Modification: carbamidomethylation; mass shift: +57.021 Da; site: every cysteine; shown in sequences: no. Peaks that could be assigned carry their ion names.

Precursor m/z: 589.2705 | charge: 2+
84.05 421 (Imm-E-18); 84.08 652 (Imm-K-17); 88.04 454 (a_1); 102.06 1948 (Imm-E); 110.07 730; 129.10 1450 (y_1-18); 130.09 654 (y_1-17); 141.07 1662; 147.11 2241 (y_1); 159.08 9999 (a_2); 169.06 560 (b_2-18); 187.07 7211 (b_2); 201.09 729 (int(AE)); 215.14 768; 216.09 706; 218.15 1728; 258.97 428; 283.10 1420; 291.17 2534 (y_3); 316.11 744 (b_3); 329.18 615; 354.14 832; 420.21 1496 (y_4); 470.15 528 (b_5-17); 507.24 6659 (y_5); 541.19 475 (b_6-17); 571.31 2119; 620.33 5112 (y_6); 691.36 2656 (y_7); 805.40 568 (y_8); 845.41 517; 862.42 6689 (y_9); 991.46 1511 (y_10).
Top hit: DAEGNAISEGSK - 99%
PTMs: none; Chemical formula: C46H76N14O22; Theoretical neutral mass: 1176.5259 Da; Precursor error: +0.5 ppm; Bonds covered: 9 of 11; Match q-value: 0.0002; Neutral mass: 1176.526 Da; Order not fixed by the main ion series: D1-A2, G10-S11

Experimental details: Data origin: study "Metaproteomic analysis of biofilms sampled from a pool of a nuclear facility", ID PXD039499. Enzymatic digestion was performed using trypsin. The experiment used Q Exactive HF as its mass spectrometer.